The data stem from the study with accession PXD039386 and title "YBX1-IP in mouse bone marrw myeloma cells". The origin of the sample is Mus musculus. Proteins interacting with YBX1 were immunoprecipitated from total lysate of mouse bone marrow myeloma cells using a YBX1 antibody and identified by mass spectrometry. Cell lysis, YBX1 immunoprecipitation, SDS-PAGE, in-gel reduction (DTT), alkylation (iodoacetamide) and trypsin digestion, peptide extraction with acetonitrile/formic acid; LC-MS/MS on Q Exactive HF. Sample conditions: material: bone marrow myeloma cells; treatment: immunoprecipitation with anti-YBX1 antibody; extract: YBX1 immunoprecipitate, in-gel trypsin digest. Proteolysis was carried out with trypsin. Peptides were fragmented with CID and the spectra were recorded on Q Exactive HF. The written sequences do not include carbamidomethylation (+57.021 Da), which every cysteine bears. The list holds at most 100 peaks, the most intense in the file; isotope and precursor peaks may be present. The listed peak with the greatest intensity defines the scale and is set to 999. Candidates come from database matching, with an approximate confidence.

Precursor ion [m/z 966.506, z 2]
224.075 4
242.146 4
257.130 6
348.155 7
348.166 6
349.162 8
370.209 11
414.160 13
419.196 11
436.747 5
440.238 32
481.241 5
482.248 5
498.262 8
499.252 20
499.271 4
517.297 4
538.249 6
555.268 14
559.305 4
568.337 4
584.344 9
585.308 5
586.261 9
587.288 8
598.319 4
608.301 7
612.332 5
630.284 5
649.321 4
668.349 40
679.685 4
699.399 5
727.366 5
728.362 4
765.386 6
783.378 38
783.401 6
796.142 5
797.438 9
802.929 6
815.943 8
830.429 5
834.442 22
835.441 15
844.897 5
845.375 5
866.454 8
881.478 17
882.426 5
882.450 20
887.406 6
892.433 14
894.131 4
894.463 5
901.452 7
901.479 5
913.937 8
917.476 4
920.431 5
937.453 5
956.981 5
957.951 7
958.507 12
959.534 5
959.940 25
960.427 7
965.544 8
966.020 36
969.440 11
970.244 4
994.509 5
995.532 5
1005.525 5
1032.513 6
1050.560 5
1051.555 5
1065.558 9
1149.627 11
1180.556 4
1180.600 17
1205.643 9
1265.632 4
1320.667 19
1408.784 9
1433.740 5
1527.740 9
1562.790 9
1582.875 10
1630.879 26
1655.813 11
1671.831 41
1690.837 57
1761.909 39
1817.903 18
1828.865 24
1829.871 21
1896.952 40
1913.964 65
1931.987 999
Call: LQQELD[-18.0106]DLLVDLDHQR
Estimated confidence: 0.45
Other possibilities: LQQELDD[-18.0106]LLVDLDHQR [0.40]
These differ only in where the modification sits.
From protein: Myosin-9 (Myh9, Q8VDD5) | Neutral mass: 1930.997 Da
Marked peaks (top candidate):
440.24: y3
555.27: y4
668.35: y5
783.38: y6
882.45: y7
995.53: y8
498.26: y8 2+
1320.67: y11
1433.74: y12
1562.79: y13
1690.84: y14
370.21: b3
499.25: b4
612.33: b5
937.45: b8
1050.56: b9
1149.63: b10
538.25: y4-NH3
1205.64: y10-H2O
901.45: y15-NH3 2+
481.24: b4-H2O
920.43: b8-NH3
584.34: a5
1931.99: parent
1051.56: b9 isotope